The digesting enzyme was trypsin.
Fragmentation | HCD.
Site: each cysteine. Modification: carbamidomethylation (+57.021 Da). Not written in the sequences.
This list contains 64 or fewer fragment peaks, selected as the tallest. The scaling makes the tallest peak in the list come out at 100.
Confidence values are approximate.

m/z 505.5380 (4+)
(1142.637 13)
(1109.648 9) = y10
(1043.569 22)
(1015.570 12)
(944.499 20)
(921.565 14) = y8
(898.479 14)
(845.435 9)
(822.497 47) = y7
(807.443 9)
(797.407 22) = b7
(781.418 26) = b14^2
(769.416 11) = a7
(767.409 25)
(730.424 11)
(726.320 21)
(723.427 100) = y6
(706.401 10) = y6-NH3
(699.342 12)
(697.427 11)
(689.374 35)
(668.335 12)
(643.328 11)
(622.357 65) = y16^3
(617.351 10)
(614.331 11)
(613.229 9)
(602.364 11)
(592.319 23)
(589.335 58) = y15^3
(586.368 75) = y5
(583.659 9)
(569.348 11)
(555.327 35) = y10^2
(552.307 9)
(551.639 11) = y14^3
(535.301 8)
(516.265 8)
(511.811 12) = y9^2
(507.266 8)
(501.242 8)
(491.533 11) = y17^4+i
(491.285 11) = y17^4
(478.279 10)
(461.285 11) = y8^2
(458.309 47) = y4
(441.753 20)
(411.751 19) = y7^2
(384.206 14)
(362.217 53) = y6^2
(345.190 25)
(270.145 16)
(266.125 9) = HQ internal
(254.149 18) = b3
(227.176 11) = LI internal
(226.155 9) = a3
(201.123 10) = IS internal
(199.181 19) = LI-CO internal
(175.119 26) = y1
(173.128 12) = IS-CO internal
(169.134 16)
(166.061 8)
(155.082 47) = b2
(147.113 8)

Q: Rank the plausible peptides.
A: GPVLRNCISTVVHQGLIR, 0.99